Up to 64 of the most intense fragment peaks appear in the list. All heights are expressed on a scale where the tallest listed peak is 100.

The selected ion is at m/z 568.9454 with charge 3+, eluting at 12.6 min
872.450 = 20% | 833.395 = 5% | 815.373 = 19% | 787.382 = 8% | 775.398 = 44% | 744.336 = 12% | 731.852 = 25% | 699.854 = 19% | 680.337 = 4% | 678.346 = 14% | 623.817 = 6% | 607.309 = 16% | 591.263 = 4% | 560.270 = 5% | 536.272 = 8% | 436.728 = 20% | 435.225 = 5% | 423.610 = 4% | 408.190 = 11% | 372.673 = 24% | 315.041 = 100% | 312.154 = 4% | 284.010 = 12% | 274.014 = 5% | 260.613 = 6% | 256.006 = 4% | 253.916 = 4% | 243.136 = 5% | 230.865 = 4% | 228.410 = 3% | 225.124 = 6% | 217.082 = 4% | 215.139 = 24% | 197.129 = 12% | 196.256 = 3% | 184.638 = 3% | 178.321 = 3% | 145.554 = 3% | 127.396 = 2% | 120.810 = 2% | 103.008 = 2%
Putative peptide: ELSEM(ox)RAPPAATNSSK (very high)
Modifications: oxidation on M5 | Calculated monoisotopic mass: 1703.8148 Da | Share of listed intensity explained: 60% | Backbone bonds with an ion: 8 of 15 | From protein: Nucleolar transcription factor 1 (UBTF, P17480) | Residues: 544-559 | Precursor neutral mass: 1703.814 Da
Peak labels: 435.225: y(4), 536.272: y(5), 607.309: y(6), 678.346: y(7), 775.398: y(8), 872.450: y(9), 436.728: y(9)++, 623.817: y(12)++, 731.852: y(14)++, 243.136: b(2), 833.395: b(7), 699.854: y(14)-CH4SO++, 225.124: b(2)-H2O, 312.154: b(3)-H2O, 744.336: b(6)-H2O, 372.673: b(6)-H2O++, 815.373: b(7)-H2O, 408.190: b(7)-H2O++, 215.139: a(2), 217.082: SE internal

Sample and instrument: This sample is of Homo sapiens origin. Sample conditions: strain: HepG2; material: cell lysate; extract: biotinylated RNA probe streptavidin pull-down; fraction: gel band 03. Peptides were produced with trypsin as the protease. The peptides were measured on Orbitrap Fusion Lumos.